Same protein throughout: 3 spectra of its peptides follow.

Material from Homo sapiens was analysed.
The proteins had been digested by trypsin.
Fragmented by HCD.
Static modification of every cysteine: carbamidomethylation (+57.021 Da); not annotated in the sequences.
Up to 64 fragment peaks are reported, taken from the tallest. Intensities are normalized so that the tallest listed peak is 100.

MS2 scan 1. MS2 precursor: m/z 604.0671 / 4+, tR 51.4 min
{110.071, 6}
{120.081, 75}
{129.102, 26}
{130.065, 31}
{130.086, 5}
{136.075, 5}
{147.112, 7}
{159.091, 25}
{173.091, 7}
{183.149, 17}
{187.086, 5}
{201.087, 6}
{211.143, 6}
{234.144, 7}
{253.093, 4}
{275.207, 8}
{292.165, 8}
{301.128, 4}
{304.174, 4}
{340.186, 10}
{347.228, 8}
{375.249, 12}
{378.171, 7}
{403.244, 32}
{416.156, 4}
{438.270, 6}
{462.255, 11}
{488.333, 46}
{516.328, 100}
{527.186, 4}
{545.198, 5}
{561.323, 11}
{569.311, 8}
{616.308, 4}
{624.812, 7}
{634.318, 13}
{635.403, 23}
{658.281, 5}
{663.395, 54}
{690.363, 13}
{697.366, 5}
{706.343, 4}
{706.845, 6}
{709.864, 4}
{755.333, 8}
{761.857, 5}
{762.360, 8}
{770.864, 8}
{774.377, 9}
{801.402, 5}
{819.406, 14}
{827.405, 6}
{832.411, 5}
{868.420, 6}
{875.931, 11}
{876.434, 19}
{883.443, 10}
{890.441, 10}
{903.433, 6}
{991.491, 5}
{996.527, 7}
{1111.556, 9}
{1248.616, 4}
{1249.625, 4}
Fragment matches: 147.112 = y1 +K, 275.207 = y2 +K, 438.270 = y3 +Y, 569.311 = y4 +M, 697.366 = y5 +Q, 883.443 = y6 +W, 996.527 = y7 +I, 1111.556 = y8 +D, 1248.616 = y9 +H, 624.812 = y9 2+, 706.343 = y10 2+ +Y, 770.864 = y11 2+ +E, 827.405 = y12 2+ +I, 875.931 = y13 2+ +P, 304.174 = b2 +RF, 403.244 = b3 +V, 516.328 = b4 +I, 663.395 = b5 +F, 129.102 = y1-H2O, 130.086 = y1-NH3, 761.857 = y11-H2O 2+, 375.249 = a3, 488.333 = a4, 635.403 = a5, 183.149 = int. PI-CO, 211.143 = int. PI, 253.093 = int. HD, 292.165 = int. YK, 301.128 = int. YH, 340.186 = int. PIE, 416.156 = int. YHD, 545.198 = int. EYHD, 755.333 = int. PIEYHD, 110.071 = immonium H, 120.081 = immonium F, 136.075 = immonium Y, 159.091 = immonium W, 706.845 = y10 2+ 13C, 762.360 = y11-H2O 2+ 13C, 876.434 = y13 2+ 13C, 1249.625 = y9 13C
Potential peptides:
  RFVIFPIEYHDIWQMYKK - secure, 99%
Probably mixed in: KAEASFWTAEEVDLSK (3+), giving 234.144 = y2, 347.228 = y3, 462.255 = y4, 561.323 = y5, 634.318 = b6, 690.363 = y6, 819.406 = y7, 890.441 = y8, 991.491 = y9

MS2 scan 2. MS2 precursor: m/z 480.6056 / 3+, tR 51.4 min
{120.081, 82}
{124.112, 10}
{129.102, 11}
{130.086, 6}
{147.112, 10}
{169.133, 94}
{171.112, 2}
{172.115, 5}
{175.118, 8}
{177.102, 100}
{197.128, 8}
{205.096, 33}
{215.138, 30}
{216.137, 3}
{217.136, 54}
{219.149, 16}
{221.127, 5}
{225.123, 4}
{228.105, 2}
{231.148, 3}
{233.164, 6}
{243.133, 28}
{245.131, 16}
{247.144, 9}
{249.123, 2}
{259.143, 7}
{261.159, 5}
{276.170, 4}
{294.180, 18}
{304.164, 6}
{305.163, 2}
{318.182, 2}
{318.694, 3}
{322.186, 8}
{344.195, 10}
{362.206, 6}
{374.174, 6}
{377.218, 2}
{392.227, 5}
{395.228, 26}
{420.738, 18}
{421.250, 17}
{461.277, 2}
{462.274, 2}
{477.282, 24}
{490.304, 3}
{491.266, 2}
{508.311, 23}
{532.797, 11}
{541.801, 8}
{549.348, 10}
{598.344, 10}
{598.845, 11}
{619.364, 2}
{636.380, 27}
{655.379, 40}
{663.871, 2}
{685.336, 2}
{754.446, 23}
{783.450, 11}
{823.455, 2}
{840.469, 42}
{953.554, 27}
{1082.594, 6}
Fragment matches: 175.118 = y1 +R, 322.186 = y2 +F, 421.250 = y3 +V, 549.348 = y4 +K, 636.380 = y5 +S, 318.694 = y5 2+, 783.450 = y6 +F, 392.227 = y6 2+, 840.469 = y7 +G, 420.738 = y7 2+, 953.554 = y8 +L, 477.282 = y8 2+, 1082.594 = y9 +E, 541.801 = y9 2+, 598.344 = y10 2+ +L, 245.131 = b2 +LM, 305.163 = y2-NH3, 532.797 = y9-H2O 2+, 217.136 = a2, 171.112 = int. LG, 177.102 = int. GF-CO, 205.096 = int. GF, 215.138 = int. LE-CO, 219.149 = int. VF-CO, 225.123 = int. LE-H2O, 243.133 = int. LE, 247.144 = int. VF, 318.182 = int. LGF, 374.174 = int. MLE, 120.081 = immonium F, 598.845 = y10 2+ 13C
Potential peptides:
  LMLELGFSKVFR - secure, 99%

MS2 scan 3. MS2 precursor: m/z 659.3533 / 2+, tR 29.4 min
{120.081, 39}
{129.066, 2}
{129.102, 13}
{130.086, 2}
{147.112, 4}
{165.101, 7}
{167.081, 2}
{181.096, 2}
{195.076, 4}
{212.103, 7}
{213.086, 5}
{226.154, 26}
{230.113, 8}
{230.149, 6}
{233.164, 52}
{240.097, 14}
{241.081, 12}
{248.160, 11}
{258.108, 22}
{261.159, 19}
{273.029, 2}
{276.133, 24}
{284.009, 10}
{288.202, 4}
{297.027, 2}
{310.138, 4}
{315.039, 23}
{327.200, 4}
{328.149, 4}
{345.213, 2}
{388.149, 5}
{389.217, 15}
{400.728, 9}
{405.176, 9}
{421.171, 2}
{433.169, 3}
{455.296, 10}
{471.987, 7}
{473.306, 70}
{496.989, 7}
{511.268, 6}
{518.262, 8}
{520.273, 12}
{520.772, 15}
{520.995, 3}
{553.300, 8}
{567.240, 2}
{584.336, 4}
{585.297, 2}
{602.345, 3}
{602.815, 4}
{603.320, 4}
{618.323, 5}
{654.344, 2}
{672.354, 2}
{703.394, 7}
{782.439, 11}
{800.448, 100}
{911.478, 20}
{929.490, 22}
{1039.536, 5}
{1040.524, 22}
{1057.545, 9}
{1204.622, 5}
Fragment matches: 147.112 = y1 +K, 248.160 = y2 +T, 473.306 = y4 +PK, 602.345 = y5 +E, 703.394 = y6 +T, 800.448 = y7 +P, 400.728 = y7 2+, 929.490 = y8 +E, 1057.545 = y9 +Q, 1204.622 = y10 +F, 602.815 = y10 2+, 261.159 = b2 +IF, 389.217 = b3 +Q, 518.262 = b4 +E, 129.102 = y1-H2O, 130.086 = y1-NH3, 230.149 = y2-H2O, 455.296 = y4-H2O, 584.336 = y5-H2O, 782.439 = y7-H2O, 911.478 = y8-H2O, 1039.536 = y9-H2O, 1040.524 = y9-NH3, 520.273 = y9-H2O 2+, 233.164 = a2, 226.154 = int. PK, 230.113 = int. QE-CO, 240.097 = int. QE-H2O, 258.108 = int. QE, 276.133 = int. FQ, 310.138 = int. EPT-H2O, 327.200 = int. PKT, 328.149 = int. EPT, 405.176 = int. FQE, 553.300 = int. PTEPK, 654.344 = int. PTEPKT, 120.081 = immonium F, 603.320 = y10 2+ 13C
Potential peptides:
  IFQEPTEPKTK - secure, 99%

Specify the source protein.
Ribonucleoside-diphosphate reductase subunit M2 (RRM2, P31350).

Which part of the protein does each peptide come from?
IFQEPTEPKTK (51-61), RFVIFPIEYHDIWQMYKK (79-96), LMLELGFSKVFR (331-342).

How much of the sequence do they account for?
11% (41 of 389 residues).